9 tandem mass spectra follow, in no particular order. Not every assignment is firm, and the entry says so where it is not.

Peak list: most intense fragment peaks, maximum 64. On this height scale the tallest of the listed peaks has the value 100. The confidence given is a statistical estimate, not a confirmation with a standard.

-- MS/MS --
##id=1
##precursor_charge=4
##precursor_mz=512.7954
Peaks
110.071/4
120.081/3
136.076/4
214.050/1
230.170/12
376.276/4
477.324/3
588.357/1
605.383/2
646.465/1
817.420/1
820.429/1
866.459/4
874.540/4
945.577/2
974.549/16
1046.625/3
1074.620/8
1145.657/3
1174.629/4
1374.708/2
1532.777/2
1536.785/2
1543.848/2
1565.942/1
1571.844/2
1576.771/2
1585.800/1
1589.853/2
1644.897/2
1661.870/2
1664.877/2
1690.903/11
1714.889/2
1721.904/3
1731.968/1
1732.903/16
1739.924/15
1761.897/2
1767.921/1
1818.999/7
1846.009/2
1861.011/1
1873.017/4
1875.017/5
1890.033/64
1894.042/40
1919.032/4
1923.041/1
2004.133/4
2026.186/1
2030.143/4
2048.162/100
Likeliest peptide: none found

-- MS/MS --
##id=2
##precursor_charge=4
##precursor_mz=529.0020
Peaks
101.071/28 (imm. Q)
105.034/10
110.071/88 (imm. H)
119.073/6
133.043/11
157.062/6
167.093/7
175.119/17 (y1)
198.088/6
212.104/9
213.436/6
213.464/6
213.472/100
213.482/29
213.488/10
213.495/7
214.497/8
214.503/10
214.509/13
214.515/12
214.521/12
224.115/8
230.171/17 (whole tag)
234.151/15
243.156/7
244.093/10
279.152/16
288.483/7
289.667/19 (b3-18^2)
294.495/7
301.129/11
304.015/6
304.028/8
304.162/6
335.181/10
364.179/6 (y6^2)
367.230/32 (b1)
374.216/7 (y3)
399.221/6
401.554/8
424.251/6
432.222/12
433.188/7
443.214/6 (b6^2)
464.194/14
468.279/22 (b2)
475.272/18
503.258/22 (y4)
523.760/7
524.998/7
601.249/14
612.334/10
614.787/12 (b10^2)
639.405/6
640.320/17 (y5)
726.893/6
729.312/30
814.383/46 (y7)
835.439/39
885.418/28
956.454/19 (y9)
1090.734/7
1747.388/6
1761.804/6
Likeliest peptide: [TMT6plex]-HTQN[Deamidated]SSSGQAASSHEQAR (confidence 80%); [TMT6plex]-HTQ[Deamidated]NSSSGQAASSHEQAR (confidence 15%); [TMT6plex]-HTQNSSSGQ[Deamidated]AASSHEQAR (confidence 5%)
The doubt is over which residue is modified.

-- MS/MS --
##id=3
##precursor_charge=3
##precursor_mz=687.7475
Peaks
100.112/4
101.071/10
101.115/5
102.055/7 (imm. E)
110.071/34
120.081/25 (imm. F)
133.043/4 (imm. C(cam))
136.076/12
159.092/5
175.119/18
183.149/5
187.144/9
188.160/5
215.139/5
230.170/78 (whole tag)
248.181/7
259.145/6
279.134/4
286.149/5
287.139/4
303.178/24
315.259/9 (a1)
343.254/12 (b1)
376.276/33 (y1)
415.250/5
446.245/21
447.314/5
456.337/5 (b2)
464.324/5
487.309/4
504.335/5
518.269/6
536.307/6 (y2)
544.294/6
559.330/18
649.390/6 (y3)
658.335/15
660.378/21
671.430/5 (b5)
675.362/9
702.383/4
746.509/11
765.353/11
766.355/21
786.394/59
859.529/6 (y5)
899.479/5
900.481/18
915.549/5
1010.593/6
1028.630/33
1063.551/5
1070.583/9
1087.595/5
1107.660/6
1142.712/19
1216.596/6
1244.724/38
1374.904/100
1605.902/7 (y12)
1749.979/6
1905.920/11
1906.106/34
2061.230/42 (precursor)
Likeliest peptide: [TMT6plex]-ILGGTVFREPIIC[Carbamidomethyl]K[TMT6plex] (confidence 85%)

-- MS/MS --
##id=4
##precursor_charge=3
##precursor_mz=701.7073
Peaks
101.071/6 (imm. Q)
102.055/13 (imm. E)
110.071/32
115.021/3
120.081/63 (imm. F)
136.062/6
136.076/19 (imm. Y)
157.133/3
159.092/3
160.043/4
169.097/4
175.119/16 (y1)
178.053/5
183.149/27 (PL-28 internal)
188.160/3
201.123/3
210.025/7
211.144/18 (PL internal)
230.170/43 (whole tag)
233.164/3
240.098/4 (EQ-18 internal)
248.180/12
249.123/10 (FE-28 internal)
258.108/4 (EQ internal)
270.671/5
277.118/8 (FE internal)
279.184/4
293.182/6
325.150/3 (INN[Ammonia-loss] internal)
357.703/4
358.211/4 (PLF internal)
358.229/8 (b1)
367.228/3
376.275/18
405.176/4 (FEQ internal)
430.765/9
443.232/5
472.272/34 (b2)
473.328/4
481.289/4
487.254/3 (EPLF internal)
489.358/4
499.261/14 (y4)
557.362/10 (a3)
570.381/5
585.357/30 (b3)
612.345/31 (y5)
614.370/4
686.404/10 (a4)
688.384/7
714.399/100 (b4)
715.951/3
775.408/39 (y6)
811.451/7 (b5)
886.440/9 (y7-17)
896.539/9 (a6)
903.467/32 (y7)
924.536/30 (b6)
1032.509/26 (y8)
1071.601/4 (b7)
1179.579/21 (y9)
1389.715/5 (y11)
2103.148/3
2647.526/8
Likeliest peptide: [TMT6plex]-QNLEPLFEQYINN[Ammonia-loss]LR (confidence 35%); [TMT6plex]-QNLEPLFEQYIN[Ammonia-loss]NLR (confidence 35%)
The doubt is over which residue is modified.

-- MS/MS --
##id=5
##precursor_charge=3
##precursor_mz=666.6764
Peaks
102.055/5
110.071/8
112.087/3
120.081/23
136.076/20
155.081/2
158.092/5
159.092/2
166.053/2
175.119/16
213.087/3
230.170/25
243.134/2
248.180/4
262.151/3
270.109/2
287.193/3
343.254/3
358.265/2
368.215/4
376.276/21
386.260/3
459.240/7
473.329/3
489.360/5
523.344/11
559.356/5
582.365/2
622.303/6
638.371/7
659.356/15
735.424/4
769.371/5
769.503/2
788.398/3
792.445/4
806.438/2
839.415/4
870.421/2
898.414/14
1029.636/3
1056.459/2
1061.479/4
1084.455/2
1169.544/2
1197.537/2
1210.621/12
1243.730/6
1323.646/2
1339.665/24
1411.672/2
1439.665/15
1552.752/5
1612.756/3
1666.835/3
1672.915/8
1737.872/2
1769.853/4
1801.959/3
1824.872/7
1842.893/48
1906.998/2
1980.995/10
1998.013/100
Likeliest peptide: unidentified

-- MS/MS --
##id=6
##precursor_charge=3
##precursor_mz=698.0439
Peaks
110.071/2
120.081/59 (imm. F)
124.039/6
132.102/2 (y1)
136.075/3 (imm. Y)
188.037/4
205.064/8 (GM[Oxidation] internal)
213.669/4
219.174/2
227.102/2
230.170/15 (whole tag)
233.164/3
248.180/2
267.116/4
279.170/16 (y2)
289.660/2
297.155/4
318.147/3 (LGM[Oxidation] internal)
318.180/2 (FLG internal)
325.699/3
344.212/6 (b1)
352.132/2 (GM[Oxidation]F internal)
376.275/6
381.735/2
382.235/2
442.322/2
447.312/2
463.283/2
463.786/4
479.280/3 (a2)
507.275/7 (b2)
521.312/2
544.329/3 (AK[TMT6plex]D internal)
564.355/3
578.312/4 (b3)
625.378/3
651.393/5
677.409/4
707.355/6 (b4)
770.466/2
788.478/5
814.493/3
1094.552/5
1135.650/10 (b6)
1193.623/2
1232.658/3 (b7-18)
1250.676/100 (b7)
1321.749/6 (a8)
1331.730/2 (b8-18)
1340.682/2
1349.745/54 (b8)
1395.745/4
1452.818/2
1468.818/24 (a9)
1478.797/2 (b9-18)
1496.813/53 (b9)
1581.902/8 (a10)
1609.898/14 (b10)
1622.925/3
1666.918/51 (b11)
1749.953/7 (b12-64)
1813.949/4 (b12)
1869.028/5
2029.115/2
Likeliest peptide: [TMT6plex]-NYAEAK[TMT6plex]DVFLGM[Oxidation]FL (confidence 99%)

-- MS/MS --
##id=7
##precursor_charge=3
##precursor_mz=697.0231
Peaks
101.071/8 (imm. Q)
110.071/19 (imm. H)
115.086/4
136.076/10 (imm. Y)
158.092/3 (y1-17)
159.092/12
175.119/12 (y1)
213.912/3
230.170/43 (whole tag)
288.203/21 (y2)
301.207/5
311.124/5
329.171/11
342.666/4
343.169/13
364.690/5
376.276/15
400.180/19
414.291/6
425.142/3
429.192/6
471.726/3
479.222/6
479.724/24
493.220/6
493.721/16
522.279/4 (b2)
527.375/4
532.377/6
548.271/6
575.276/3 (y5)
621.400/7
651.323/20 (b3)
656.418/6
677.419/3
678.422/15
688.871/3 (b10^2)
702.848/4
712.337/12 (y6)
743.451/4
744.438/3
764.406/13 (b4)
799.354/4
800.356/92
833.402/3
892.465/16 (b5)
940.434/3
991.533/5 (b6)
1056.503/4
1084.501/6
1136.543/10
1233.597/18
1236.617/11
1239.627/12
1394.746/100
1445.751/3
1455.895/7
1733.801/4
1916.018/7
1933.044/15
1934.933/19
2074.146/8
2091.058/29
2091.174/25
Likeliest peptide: [TMT6plex]-YEELQVTAGRHGDDLR selected as M+1 (confidence 90%)

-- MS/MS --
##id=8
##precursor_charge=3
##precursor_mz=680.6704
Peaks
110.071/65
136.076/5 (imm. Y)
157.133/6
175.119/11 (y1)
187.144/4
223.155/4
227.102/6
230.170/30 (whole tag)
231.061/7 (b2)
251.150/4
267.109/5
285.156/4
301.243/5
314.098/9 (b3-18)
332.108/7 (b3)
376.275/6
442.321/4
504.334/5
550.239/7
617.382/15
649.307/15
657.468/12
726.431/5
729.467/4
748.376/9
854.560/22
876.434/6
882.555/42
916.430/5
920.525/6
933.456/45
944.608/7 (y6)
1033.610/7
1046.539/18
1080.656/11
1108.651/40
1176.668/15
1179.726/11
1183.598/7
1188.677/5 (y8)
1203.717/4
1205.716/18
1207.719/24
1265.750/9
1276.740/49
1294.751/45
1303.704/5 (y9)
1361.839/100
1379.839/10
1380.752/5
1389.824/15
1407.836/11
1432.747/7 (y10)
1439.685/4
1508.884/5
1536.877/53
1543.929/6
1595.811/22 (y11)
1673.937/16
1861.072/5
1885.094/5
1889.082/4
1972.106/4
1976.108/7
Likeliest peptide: DDTIYEDEDVK[TMT6plex]EAIR (confidence 90%)

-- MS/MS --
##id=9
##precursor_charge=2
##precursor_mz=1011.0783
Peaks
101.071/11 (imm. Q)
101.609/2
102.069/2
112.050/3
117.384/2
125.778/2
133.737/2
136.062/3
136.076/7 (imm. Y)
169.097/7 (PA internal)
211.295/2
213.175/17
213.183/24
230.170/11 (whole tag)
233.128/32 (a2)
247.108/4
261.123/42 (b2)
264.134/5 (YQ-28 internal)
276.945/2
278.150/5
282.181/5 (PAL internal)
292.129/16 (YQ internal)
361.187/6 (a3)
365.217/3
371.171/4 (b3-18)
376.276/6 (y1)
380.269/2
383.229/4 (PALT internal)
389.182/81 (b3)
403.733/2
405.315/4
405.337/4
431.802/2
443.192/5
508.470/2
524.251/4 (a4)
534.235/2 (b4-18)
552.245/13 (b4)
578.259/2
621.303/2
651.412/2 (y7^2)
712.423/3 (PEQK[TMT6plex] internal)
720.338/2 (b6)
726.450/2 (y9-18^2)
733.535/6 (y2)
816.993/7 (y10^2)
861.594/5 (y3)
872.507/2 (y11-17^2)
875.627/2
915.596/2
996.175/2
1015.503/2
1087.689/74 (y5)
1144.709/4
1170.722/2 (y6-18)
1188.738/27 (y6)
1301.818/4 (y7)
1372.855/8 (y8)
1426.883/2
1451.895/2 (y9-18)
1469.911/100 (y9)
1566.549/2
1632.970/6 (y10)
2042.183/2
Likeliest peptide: PYQYPALTPEQK[TMT6plex]K[TMT6plex] (confidence 99%)

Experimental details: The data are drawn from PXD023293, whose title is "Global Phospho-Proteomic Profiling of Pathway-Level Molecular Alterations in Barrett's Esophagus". Source species: Homo sapiens. Proteins were subjected to digestion with trypsin. MS instrument: Q Exactive HF-X. Fragment peaks have been charge-reduced to 1+ wherever their charge could be determined.